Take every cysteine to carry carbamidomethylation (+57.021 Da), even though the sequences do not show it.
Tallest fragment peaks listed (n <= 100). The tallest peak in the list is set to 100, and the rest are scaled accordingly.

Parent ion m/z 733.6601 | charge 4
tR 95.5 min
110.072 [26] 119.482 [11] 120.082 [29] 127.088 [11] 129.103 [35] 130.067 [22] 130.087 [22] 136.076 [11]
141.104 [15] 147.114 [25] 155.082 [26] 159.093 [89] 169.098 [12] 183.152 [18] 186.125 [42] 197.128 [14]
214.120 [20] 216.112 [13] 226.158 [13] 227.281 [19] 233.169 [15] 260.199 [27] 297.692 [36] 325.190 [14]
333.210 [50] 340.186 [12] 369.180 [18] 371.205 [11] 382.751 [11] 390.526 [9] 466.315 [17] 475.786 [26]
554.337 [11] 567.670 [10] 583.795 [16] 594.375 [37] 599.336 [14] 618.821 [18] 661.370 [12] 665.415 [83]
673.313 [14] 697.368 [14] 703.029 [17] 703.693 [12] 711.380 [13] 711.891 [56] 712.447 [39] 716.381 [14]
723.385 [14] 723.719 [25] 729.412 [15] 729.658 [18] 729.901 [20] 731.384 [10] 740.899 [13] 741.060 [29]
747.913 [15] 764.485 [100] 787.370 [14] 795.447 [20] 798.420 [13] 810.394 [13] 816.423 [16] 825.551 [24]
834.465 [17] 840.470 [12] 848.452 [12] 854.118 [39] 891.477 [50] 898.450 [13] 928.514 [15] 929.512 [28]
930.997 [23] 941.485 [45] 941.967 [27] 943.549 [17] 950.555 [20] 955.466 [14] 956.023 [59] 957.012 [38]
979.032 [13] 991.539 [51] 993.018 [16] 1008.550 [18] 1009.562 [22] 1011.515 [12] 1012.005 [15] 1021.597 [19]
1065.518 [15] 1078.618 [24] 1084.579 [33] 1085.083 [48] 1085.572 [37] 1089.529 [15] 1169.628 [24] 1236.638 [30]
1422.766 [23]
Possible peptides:
* RIPVQAVWAGWGHASENPKLPELLLK, carrying a sodium ion in place of a proton (+21.982 Da) at an undetermined site | 90%
Source protein: Acetyl-CoA carboxylase 1 (ACACA, Q13085) | Organism: Homo sapiens | Measured neutral mass: 2930.611 Da
Assignments: 110.072 imm(H); 127.088 b2-NH3^2+; 129.103 y1-H2O; 130.087 y1-NH3; 147.114 y1; 159.093 imm(W); 197.128 internal PV; 226.158 internal PK; 260.199 y2; 297.692 b5^2+; 325.190 internal PVQ; 333.210 b6^2+; 382.751 b7^2+; 466.315 b4; 475.786 b8^2+; 594.375 b5; 661.370 b12^2+; 665.415 b6; 703.029 b19^3+; 723.385 y19^3+; 723.719 y19^3+ M+1; 729.412 prec-NH3^4+; 729.658 prec-NH3^4+ M+1; 729.901 b13^2+; 764.485 b7; 825.551 y7; 834.465 y15^2+; 891.477 b24^3+; 950.555 b8; 956.023 y17^2+; 991.539 y18^2+; 1021.597 b9; 1078.618 b10; 1084.579 y19^2+; 1085.083 y19^2+ M+1; 1169.628 y21^2+

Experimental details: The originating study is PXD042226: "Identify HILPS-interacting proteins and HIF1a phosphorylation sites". This one is from Homo sapiens. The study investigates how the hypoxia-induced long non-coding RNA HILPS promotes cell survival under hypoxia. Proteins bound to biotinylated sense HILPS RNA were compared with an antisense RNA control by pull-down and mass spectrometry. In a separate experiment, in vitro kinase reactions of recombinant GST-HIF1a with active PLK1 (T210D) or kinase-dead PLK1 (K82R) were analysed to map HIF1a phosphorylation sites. Sample conditions: material: RNA pull-down eluate; treatment: bait: biotinylated antisense HILPS RNA (control). The peptides come from proteins digested with trypsin. Instrument and fragmentation method: Q Exactive, HCD.